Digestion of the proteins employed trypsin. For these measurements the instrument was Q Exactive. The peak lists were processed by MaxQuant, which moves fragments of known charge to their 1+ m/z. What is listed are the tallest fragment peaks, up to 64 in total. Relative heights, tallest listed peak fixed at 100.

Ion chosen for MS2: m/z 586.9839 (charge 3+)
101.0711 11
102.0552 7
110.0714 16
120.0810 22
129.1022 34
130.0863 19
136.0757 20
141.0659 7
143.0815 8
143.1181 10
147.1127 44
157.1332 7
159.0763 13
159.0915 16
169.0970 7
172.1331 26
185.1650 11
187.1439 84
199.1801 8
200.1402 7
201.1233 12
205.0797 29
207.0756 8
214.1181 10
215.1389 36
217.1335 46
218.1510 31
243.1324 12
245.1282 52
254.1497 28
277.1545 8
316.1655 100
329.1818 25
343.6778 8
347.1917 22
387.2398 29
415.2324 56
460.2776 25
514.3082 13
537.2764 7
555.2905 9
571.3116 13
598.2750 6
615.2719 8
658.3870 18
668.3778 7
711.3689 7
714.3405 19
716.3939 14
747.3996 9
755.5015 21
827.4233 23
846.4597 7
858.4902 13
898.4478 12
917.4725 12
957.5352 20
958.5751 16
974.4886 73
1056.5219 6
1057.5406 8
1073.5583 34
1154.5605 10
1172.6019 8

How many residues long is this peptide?
Number of residues: 17.

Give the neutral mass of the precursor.
Computed: 1757.930 Da. Method: (m/z − 1.00728) × 3.

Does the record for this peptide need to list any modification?
Modifications to report: none.

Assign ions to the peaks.
y1 147.1127, y2 218.1510, y3 347.1917, y4 460.2776, y6 716.3939, y8 917.4725, y9 974.4886, y10 1073.5583, b2 159.0763, y1-H2O 129.1022, y1-NH3 130.0863, y2-H2O 200.1402, y2-NH3 201.1233, y3-H2O 329.1818, y5-NH3 571.3116, y10-NH3 1056.5219, b2-H2O 141.0659, b3-H2O 254.1497, b7-H2O 668.3778, int(PFA) 316.1655, int(PFAV) 415.2324, Imm-Q 101.0711, Imm-E 102.0552, Imm-F 120.0810

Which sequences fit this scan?
ASIPFAVVGSNQQIEAK
Probability: 99%
Not ruled out: none

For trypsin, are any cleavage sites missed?
The peptide contains none.

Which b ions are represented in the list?
b2.

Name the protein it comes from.
Septin (septin2, F1QQN9), residues 237 to 253.

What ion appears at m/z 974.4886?
What appears at m/z 974.4886 is y9, namely the last 9 residues (GSNQQIEAK), charge 1+.